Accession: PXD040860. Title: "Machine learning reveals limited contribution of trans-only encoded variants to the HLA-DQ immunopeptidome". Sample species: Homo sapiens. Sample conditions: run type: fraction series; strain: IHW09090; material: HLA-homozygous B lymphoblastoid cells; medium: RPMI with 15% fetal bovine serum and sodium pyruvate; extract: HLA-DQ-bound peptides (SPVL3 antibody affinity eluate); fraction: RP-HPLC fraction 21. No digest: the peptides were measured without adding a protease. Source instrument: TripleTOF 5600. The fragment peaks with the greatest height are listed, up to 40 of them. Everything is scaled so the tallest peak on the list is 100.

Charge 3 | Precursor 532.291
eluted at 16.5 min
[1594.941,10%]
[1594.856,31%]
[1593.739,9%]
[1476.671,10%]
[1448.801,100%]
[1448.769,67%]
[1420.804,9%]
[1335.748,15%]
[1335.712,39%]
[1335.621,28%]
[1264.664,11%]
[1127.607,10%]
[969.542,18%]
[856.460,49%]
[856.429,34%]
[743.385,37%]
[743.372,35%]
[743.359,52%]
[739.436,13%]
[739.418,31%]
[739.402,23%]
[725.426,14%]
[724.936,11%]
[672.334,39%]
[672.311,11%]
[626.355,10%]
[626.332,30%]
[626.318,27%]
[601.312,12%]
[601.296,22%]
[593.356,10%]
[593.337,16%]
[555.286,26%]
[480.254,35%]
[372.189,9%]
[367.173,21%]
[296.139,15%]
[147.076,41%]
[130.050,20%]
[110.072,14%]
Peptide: KNTDAAAALLASHAIQ
How sure: 99%
Formula: C68H115N21O23
Bonds covered: 10 of 15
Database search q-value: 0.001
From protein: Neurogenic locus notch homolog protein 2 (NOTCH2, Q04721)
Protein's organism: Homo sapiens
Measured neutral mass: 1593.851 Da
Residues the ladder does not order: K1-A6
Explained peaks:
mz,ion
1448.801,b15
1448.769,y15-H2O
856.460,b9
147.076,y1
1335.712,b14
672.334,b7
743.372,b8
1594.856,precursor
626.332,y6
555.286,y5
739.402,y7
601.296,b6
367.173,int(ASHA)
130.050,y1-NH3
969.542,b10
296.139,int(ASH)
110.072,imm. H
1264.664,b13
1127.607,b12
1420.804,a15
372.189,b8^2